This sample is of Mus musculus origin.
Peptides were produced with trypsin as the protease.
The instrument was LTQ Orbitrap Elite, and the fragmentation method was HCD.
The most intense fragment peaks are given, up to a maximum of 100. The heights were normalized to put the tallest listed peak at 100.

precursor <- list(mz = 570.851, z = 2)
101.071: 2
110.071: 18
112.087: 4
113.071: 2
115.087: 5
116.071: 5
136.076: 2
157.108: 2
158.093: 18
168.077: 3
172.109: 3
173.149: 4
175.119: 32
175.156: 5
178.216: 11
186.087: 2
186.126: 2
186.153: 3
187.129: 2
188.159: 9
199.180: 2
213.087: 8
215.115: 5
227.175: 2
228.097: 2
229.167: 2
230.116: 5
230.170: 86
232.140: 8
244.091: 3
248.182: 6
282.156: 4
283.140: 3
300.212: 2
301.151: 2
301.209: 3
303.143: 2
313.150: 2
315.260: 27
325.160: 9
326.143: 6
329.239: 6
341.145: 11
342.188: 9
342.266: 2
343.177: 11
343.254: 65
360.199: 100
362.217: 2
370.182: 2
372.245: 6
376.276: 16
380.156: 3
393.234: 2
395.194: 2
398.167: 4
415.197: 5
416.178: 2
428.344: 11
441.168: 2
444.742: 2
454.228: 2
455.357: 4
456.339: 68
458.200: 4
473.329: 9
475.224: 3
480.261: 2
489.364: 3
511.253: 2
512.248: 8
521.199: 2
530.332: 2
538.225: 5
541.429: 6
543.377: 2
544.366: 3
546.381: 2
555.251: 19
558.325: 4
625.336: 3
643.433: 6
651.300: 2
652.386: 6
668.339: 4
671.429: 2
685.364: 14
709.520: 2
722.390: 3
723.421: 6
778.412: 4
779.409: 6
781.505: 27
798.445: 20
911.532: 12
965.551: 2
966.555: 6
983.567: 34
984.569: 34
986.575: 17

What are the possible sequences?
{"(tmt)-LILPDQGR": 0.99}

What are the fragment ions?
101.071 (imm. Q), 112.087 (imm. R-17), 157.108 (y1-18), 158.093 (y1-17), 175.119 (y1), 186.087 (internal-QG), 199.180 (internal-IL-28), 213.087 (internal-PD), 215.115 (y2-17), 227.175 (internal-IL), 230.170 (tag ion), 232.140 (y2), 244.091 (internal-DQ), 315.260 (a1), 341.145 (internal-PDQ), 342.188 (y3-18), 343.254 (b1), 360.199 (y3), 398.167 (internal-PDQG), 428.344 (a2), 454.228 (internal-LPDQ), 456.339 (b2), 458.200 (y4-17), 475.224 (y4), 541.429 (a3), 555.251 (y5-17), 668.339 (y6-17), 685.364 (y6), 781.505 (b5), 798.445 (y7)